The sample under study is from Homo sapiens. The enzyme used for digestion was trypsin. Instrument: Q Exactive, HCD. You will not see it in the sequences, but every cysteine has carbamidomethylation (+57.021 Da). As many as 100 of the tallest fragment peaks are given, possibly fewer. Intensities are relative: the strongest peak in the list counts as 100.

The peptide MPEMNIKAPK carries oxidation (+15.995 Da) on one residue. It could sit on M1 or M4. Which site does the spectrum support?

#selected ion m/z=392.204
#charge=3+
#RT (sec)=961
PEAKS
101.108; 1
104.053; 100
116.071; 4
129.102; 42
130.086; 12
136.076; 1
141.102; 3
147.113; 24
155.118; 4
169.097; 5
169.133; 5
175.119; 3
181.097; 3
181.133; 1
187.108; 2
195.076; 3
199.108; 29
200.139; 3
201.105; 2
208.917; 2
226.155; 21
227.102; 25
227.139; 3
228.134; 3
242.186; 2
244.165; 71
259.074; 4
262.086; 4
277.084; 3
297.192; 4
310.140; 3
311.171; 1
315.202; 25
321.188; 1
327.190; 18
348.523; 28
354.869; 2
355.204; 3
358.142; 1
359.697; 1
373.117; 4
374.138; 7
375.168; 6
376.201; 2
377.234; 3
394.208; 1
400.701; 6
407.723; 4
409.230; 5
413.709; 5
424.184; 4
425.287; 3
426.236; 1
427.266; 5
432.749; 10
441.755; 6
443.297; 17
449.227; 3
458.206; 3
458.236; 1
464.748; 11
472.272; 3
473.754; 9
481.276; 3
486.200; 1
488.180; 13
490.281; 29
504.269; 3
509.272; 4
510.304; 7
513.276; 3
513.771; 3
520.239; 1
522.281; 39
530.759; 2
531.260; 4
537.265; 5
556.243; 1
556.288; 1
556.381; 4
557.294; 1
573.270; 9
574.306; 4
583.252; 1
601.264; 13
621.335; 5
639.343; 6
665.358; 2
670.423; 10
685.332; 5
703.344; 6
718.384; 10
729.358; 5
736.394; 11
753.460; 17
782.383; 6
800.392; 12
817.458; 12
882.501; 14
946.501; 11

With the modification on M4 there is a fit to y_9(2+) at 522.281, y_7 at 817.458 and y_8 at 946.501; with it on M1 there is not. The modification lies on M4, hence MPEM(ox)NIKAPK.

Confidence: 0.99
Assigned peaks:
mz,ion
101.108,immonium K
104.053,immonium M
129.102,y_1-H2O
130.086,y_1-NH3
141.102,AP-CO internal
147.113,y_1
169.097,AP internal
199.108,PE-CO internal
200.139,KA internal
201.105,a_2
226.155,y_2-H2O
227.102,PE internal
227.139,y_2-NH3
228.134,NI internal
242.186,IK internal
244.165,y_2
259.074,EM(ox)-H2O internal
262.086,M(ox)N internal
277.084,EM(ox) internal
297.192,y_3-H2O
315.202,y_3
348.523,y_9(3+)
358.142,b_3
374.138,PEM(ox) internal
375.168,M(ox)NI internal
377.234,y_7-CH4SO(2+)
409.230,y_7(2+)
425.287,y_4-H2O
427.266,NIKA internal
441.755,y_8-CH4SO(2+)
443.297,y_4
464.748,y_8-H2O(2+)
473.754,y_8(2+)
488.180,PEM(ox)N internal
490.281,y_9-CH4SO(2+)
513.276,y_9-H2O(2+)
513.771,y_9-NH3(2+)
522.281,y_9(2+)
556.381,y_5
601.264,PEM(ox)NI internal
670.423,y_6
729.358,PEM(ox)NIK internal
753.460,y_7-CH4SO
817.458,y_7
882.501,y_8-CH4SO
946.501,y_8